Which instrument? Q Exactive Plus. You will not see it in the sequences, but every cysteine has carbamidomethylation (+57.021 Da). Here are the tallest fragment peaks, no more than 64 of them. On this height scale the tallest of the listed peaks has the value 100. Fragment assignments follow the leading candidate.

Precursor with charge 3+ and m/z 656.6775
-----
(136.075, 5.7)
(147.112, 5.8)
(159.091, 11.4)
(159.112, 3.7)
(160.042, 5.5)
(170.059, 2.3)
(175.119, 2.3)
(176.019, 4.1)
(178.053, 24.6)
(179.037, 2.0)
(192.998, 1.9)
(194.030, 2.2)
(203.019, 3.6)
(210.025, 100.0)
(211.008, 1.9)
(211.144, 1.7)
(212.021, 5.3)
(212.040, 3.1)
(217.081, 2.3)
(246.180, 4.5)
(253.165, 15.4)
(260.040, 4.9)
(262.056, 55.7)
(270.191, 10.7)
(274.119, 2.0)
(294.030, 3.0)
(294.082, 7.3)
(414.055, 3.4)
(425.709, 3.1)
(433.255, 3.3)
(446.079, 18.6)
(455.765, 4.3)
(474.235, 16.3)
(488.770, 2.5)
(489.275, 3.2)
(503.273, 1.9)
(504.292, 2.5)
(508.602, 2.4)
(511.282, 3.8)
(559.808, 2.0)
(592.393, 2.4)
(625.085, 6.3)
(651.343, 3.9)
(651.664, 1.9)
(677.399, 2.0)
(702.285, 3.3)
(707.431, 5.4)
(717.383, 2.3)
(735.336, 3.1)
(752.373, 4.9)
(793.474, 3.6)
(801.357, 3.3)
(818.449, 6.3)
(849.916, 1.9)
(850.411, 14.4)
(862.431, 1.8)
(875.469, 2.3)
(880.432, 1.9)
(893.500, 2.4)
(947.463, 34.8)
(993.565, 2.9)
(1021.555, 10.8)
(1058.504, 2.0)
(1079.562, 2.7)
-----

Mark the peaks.
147.112 (y1+); 159.091 (imm W); 175.119 (b3-H2O++); 246.180 (y2+); 253.165 (b2-NH3+); 270.191 (b2+); 425.709 (y7++); 474.235 (y8++); 511.282 (b8++); 559.808 (b9++); 592.393 (b5+); 702.285 (internal PPFACE); 717.383 (b12++); 752.373 (internal PPKDWQ); 849.916 (y14++); 850.411 (y7+); 893.500 (b7+); 947.463 (y8+); 993.565 (a8+); 1021.555 (b8+); 1058.504 (y9-NH3+)

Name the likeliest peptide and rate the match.
IRPPKDWQPPFACEVK [99%]

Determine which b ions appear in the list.
b2, b5, b7, b8, b9 and b12.

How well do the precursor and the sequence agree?
The calculated m/z comes out at 656.6769, for an error of +1.0 ppm.

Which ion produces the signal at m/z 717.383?
The peak at m/z 717.383 belongs to b12++, i.e. the first 12 residues (IRPPKDWQPPFA), charge 2+.

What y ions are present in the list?
y1, y2, y7, y8 and y14.